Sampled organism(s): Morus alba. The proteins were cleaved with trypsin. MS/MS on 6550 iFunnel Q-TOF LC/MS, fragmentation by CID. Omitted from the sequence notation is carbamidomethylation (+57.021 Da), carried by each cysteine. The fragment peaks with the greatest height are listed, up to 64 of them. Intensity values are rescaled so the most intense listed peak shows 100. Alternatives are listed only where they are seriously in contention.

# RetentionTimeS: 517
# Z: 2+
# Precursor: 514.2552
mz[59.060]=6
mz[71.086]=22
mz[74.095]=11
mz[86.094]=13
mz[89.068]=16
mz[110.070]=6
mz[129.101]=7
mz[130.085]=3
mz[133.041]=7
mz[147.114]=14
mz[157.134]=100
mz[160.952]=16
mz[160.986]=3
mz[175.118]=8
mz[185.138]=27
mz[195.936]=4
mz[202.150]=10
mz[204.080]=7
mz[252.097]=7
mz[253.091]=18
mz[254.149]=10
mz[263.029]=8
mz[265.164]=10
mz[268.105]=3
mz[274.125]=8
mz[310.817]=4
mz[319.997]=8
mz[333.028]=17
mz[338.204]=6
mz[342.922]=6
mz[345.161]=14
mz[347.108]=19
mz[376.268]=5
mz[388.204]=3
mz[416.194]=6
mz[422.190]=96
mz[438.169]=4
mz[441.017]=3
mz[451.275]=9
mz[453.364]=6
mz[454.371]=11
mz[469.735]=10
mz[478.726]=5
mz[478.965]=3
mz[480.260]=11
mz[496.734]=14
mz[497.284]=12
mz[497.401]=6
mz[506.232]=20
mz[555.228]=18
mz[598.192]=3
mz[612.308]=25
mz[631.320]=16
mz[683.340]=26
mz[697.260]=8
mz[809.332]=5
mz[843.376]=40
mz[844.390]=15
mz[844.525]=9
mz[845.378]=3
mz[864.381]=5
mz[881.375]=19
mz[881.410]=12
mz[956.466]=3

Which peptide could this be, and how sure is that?
ALCADHNVK (almost certain)

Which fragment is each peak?
147.114: y1
497.284: y4
612.308: y5
683.340: y6
843.376: y7
422.190: y7 2+
956.466: y8
478.726: y8 2+
345.161: b3
416.194: b4
881.410: b8
129.101: y1-H2O
130.085: y1-NH3
480.260: y4-NH3
469.735: y8-H2O 2+
864.381: b8-NH3
157.134: a2
253.091: internal-DH
438.169: internal-ADHN
86.094: imm(L/I)
110.070: imm(H)

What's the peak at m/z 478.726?
Peak m/z 478.726 -> y8 2+: the last 8 residues (LCADHNVK), charge 2+.

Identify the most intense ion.
The ion a2 gives the peak at m/z 157.134; it corresponds to the first 2 residues (AL), charge 1+, minus CO.